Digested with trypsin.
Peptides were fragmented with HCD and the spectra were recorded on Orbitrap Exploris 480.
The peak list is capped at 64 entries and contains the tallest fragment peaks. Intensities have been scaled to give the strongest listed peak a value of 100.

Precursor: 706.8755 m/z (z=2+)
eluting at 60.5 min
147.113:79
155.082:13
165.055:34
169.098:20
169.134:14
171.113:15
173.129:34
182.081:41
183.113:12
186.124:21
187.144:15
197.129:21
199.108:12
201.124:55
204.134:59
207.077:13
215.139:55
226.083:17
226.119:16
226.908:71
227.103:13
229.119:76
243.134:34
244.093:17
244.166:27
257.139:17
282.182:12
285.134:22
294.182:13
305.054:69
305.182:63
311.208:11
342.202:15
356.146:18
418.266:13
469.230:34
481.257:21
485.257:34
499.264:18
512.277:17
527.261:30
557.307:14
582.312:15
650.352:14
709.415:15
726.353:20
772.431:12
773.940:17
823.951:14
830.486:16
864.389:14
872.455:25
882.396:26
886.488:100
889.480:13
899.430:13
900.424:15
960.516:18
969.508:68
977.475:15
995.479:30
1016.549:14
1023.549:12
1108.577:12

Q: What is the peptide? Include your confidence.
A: {"Q[Deamidated]LFHPEQ[Deamidated]LITGK": 0.85, "Q[Deamidated]IFHPEQ[Deamidated]LITGK": 0.10}
The sequence fits with Ile and with Leu.

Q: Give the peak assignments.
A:
- y1+, 147.113
- y2+, 204.134
- y3+, 305.182
- y4+, 418.266
- y8+, 886.488
- y9+, 1023.549
- y9++, 512.277
- b2+, 243.134
- b4+, 527.261
- b7+, 882.396
- b8+, 995.479
- b9+, 1108.577
- y2-H2O+, 186.124
- b7-H2O+, 864.389
- b8-H2O+, 977.475
- a2+, 215.139
- a4+, 499.264
- internal PEQ[Deamidated], 356.146
- internal PEQ[Deamidated]L, 469.230
- internal EQ[Deamidated]LI, 485.257
- internal PEQ[Deamidated]LI, 582.312

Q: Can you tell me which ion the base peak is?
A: m/z 886.488 is due to y8+, that is, the last 8 residues (PEQLITGK), charge 1+.

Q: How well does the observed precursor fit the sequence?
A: The m/z calculates to 706.8746, so the error is +1.2 ppm.

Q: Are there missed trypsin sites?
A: The peptide contains none.